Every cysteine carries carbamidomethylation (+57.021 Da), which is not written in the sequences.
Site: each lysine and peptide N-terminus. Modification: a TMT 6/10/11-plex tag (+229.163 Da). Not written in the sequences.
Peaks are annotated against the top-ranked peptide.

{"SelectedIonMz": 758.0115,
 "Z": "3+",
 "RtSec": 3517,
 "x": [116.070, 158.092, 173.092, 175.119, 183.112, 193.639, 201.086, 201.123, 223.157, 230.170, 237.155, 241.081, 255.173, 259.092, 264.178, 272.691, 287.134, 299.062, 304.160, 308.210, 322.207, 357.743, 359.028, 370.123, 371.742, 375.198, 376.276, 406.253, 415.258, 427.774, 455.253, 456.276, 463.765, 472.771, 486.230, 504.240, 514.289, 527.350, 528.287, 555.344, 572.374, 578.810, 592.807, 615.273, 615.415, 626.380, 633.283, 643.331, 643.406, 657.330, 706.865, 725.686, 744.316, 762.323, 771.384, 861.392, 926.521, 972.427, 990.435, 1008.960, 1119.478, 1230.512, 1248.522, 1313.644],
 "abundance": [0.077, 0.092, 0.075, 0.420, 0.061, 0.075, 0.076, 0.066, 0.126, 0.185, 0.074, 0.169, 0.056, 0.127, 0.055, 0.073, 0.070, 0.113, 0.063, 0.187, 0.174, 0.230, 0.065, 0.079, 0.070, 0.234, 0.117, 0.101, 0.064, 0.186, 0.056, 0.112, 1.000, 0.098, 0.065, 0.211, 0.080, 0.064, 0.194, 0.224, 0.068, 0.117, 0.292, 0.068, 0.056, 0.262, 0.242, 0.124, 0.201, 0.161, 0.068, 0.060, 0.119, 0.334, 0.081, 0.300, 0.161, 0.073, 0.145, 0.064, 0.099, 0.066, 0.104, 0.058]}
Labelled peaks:
158.092,y1-NH3
173.092,internal EA-CO
175.119,y1
193.639,b1++
201.086,internal EA
230.170,cleaved tag
237.155,b2++
241.081,internal EE-H2O
259.092,internal EE
287.134,y2-NH3
304.160,y2
322.207,b4++
371.742,b5++
375.198,y3
406.253,b6-H3PO4++
456.276,b2-NH3
463.765,b7-H3PO4++
486.230,y4-H2O
504.240,y4
528.287,b8-H3PO4++
555.344,b3-NH3
572.374,b3
592.807,b9-H3PO4++
615.273,y5-H2O
615.415,a4
626.380,b4-NH3
633.283,y5
643.406,b4
657.330,b10-H3PO4++
706.865,b11-H3PO4++
744.316,y6-H2O
762.323,y6
771.384,b12-H3PO4++
861.392,y7
926.521,b7-H3PO4
972.427,y8-H2O
990.435,y8
1119.478,y9
1230.512,y10-H2O
1248.522,y10
1313.644,b10-H3PO4
Possible sequences:
  RSVAVS[Phospho]DEEEVEEEAER 99%
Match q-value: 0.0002
From protein: ATPase MORC2 (MORC2, Q9Y6X9)
Protein's organism: Homo sapiens
Precursor neutral mass: 2271.013 Da
Stretches of unproven order: S6-D7

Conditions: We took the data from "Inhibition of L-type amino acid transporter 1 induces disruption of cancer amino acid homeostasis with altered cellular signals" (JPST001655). The specimen is from Homo sapiens. The sample: material: biliary tract cancer cells; strain: KKU-100; time: 30 min; extract: Fe(III)-IMAC phosphopeptide enrichment. For digestion, trypsin was used. MS instrument: Q Exactive.